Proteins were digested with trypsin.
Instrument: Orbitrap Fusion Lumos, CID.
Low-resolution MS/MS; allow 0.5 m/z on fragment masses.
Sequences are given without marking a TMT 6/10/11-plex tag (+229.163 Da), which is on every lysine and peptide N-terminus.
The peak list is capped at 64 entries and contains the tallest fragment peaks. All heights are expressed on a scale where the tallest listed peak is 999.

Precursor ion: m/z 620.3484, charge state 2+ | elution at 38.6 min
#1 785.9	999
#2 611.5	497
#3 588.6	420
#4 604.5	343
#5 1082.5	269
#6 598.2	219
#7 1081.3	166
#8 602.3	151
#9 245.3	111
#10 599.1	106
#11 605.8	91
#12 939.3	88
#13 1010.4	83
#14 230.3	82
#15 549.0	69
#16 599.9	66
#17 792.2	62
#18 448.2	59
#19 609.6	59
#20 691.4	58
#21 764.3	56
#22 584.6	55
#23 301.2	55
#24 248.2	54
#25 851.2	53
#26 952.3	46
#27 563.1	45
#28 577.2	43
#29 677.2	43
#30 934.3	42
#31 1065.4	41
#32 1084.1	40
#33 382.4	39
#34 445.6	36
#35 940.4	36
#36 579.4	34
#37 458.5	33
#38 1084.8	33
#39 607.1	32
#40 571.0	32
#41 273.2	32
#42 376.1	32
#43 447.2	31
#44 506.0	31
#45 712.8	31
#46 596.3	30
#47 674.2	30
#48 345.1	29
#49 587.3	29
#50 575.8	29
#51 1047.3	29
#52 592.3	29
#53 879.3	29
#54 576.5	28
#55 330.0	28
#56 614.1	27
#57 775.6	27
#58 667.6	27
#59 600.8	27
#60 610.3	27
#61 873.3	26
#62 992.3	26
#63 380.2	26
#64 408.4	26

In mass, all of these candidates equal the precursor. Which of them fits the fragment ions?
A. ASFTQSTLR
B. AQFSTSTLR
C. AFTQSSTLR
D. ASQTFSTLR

Choice C, AFTQSSTLR. Count of matched b and y ions: 7 for A, 8 for B, 12 for C and 6 for D.

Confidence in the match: 0.99
Peak annotations: b1 at 301.2 | b2 at 448.2 | y5 at 563.1 | p-H2O 2+ at 611.5 | y6-NH3 at 674.2 | b4 at 677.2 | b5 at 764.3 | y7 at 792.2 | b6 at 851.2 | b7-H2O at 934.3 | y8 at 939.3 | y8 iso1 at 940.4 | b7 at 952.3 | b8 at 1065.4